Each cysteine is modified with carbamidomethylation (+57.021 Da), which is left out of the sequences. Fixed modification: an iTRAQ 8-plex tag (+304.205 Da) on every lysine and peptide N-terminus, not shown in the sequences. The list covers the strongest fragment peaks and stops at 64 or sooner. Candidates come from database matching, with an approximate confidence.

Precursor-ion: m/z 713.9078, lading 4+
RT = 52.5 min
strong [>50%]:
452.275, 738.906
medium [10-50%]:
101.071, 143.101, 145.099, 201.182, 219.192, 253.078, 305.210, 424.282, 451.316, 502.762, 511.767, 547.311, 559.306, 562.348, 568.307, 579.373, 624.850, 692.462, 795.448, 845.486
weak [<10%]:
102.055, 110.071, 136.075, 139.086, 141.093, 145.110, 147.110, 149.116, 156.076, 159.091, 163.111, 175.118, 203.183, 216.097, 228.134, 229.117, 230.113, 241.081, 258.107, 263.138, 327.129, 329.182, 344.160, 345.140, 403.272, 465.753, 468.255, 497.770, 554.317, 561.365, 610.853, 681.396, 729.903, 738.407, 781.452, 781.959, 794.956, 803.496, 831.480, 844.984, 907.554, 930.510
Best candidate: GGQPPGHSILLDLVQESQLQK
Chance of being right: 99%
Modifications: only the fixed ones
Calculated mass: 2851.6017 Da
Precursor mass error: +0.1 ppm
Intensity explained: 62%
Bond coverage: 13 of 20
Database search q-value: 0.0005
Taxon: Penaeus vannamei
Order not fixed by the main ion series: G1-Q3, P4-H7, Q15-E16, S17-Q18
Annotation: immonium Q (101.071), immonium E (102.055), immonium H (110.071), int SQ (216.097), int VQ (228.134), int LD (229.117), int QE-CO (230.113), int QE (258.107), intact tag (305.210), int QES-H2O (327.129), int SQL (329.182), int QES (345.140), y(1) (451.316), b(7)²⁺ (468.255), b(8)-H2O²⁺ (502.762), b(8)²⁺ (511.767), b(3) (547.311), b(9)-H2O²⁺ (559.306), y(2)-H2O (561.365), y(2)-NH3 (562.348), b(9)²⁺ (568.307), y(2) (579.373), b(10)²⁺ (624.850), b(11)²⁺ (681.396), y(3) (692.462), b(12)-H2O²⁺ (729.903), b(12)²⁺ (738.906), b(13)²⁺ (795.448), y(4)-NH3 (803.496), b(14)²⁺ (844.984), b(14)²⁺ M+1 (845.486), y(5) (907.554)

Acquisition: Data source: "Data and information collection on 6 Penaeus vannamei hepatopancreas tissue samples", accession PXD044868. Species: Penaeus vannamei. Recorded for this sample: material: hepatopancreas; treatment: white spot syndrome virus infection; time: 12 h post infection. Enzyme: trypsin. Acquired on Q Exactive HF.